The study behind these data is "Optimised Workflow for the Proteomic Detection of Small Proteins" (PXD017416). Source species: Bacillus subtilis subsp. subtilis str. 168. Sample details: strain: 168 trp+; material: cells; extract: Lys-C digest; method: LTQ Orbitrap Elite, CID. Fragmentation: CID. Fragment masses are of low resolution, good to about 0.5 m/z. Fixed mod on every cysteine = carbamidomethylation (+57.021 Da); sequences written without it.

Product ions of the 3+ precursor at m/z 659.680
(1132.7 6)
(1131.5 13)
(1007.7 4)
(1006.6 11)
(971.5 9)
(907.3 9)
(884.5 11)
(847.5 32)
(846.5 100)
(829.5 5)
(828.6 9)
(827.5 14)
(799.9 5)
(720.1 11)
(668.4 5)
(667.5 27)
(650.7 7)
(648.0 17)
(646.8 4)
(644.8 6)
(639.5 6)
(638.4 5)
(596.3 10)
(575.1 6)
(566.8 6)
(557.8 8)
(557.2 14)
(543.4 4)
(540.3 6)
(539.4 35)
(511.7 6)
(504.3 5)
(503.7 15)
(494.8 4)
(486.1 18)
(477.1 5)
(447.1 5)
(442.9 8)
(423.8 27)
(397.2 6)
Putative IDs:
1) (+43.01)-LRLLGACGSCPSSTITLK - low
Precursor neutral mass: 1976.018 Da
Annotation: 846.5 is y8; 423.8 is y8++; 1006.6 is y9 +C; 503.7 is y9++; 720.1 is y14++; 539.4 is b4; 596.3 is b5 +G; 667.5 is b6 +A; 827.5 is b7 +C; 884.5 is b8 +G; 442.9 is b8++; 971.5 is b9 +S; 486.1 is b9++; 1131.5 is b10 +C; 494.8 is y9-H2O++; 646.8 is y12-H2O++; 799.9 is b15-H2O++; 540.3 is b4 M+1; 668.4 is b6 M+1; 828.6 is b7 M+1; 847.5 is y8 M+1; 1007.7 is y9 M+1; 1132.7 is b10 M+1